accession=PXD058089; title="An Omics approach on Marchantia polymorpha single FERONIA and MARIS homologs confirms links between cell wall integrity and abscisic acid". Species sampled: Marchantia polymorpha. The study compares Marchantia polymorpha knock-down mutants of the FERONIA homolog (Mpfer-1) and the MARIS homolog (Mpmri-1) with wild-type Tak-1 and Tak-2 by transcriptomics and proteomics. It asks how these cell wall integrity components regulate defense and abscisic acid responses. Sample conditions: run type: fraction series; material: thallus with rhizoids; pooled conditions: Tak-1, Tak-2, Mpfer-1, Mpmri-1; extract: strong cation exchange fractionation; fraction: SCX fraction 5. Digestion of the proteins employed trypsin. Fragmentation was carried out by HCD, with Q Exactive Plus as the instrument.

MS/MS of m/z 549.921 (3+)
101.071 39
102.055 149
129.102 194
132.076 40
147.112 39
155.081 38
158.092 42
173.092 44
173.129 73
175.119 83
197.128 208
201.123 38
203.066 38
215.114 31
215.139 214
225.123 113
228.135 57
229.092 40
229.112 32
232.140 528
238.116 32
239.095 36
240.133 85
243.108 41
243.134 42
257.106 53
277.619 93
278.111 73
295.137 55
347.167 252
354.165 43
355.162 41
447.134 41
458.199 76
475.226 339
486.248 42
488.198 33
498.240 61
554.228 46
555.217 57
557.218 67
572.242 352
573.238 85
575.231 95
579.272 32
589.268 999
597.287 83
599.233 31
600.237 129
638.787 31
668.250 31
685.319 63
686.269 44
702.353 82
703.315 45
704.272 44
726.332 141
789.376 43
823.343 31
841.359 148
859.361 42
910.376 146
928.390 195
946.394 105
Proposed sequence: ELEKDEDSLNQDGR
Est. probability: 99%
Mods: none; Calculated monoisotopic mass: 1646.7384 Da; Explained intensity: 71%; Backbone bonds with an ion: 9 of 13; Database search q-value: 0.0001; Source protein: NECAP PHear domain-containing protein (AXG93_4225s1270, A0A176WTF1); Protein positions: 136-149; Residues the ladder does not order: E1-L2, K4-D7
Fragment matches: immonium Q 101.071; a1 102.055; y1-NH3 158.092; int SL-CO 173.129; y1 175.119; int SL 201.123; int DS 203.066; y2-NH3 215.114; a2 215.139; b2-H2O 225.123; int LN 228.135; y4-H2O^2 229.112; y2 232.140; y4^2 238.116; int NQ 243.108; b2 243.134; y5^2 295.137; y3 347.167; b3-H2O 354.165; int DEDS 447.134; y4-NH3 458.199; y4 475.226; int KDED 488.198; y5-NH3 572.242; y5 589.268; b5-H2O 597.287; y11^2 638.787; y6-NH3 685.319; y6 702.353; y12^2 703.315; b6-H2O 726.332; y7 789.376; b7-H2O 841.359; b7 859.361; b8-H2O 928.390; b8 946.394